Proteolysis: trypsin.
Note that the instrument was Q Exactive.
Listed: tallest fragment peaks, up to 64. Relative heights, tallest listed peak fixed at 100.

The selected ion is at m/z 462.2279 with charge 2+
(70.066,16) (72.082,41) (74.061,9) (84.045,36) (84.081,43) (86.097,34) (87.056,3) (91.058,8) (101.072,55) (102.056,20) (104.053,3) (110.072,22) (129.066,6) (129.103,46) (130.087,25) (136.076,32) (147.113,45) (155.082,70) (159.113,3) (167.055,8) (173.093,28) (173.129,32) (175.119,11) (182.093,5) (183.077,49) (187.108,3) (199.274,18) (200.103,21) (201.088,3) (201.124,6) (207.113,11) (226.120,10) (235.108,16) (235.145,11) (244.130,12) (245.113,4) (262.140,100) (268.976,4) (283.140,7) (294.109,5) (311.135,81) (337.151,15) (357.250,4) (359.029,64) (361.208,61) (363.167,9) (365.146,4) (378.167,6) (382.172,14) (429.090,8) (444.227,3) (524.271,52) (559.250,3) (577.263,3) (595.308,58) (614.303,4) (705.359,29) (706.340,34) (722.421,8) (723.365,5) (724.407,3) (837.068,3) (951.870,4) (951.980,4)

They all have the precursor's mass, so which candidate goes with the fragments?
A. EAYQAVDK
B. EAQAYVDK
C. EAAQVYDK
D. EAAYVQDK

Answer: B (EAQAYVDK).

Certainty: very strong, 99%
Identified fragments:
| m/z | ion |
|---|---|
| 72.08 | V immonium |
| 84.05 | E-H2O immonium |
| 84.08 | K-NH3 immonium |
| 101.07 | Q immonium |
| 102.06 | a1 |
| 129.10 | y1-H2O |
| 130.09 | y1-NH3 |
| 136.08 | Y immonium |
| 147.11 | y1 |
| 173.09 | a2 |
| 183.08 | b2-H2O |
| 200.10 | internal AQ |
| 201.09 | b2 |
| 207.11 | internal AY-CO |
| 235.11 | internal AY |
| 244.13 | y2-H2O |
| 245.11 | y2-NH3 |
| 262.14 | y2 |
| 311.14 | b3-H2O |
| 361.21 | y3 |
| 363.17 | internal QAY |
| 378.17 | internal YVD |
| 382.17 | b4-H2O |
| 524.27 | y4 |
| 595.31 | y5 |
| 705.36 | y6-H2O |
| 706.34 | y6-NH3 |
| 723.37 | y6 |